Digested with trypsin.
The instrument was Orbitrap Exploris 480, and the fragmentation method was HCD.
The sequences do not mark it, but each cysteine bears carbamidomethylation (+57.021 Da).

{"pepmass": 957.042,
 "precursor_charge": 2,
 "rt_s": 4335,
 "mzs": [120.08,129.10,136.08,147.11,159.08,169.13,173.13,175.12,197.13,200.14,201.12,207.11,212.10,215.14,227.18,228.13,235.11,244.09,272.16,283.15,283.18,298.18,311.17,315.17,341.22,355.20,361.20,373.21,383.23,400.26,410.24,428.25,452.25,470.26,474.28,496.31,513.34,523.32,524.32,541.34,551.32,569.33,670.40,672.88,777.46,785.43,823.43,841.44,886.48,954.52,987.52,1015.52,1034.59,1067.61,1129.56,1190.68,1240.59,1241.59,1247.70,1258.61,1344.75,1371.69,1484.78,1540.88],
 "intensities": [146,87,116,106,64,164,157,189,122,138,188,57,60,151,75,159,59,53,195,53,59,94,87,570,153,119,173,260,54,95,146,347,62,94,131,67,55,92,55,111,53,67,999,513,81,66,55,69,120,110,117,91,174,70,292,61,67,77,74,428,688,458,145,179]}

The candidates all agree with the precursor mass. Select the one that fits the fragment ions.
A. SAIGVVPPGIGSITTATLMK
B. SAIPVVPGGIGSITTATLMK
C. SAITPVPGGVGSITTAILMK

The answer is C.

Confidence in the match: 99%
Fragment matches: 129.10 -> y(1)-H2O; 147.11 -> y(1); 159.08 -> b(2); 212.10 -> int. PGG; 272.16 -> b(3); 298.18 -> int. TPV; 311.17 -> int. VPGG; 355.20 -> b(4)-H2O; 373.21 -> b(4); 383.23 -> int. AITP; 452.25 -> b(5)-H2O; 470.26 -> b(5); 541.34 -> a(6); 551.32 -> b(6)-H2O; 569.33 -> b(6); 672.88 -> y(14)++; 777.46 -> y(7); 1034.59 -> y(10); 1190.68 -> y(12); 1247.70 -> y(13); 1344.75 -> y(14); 1540.88 -> y(16)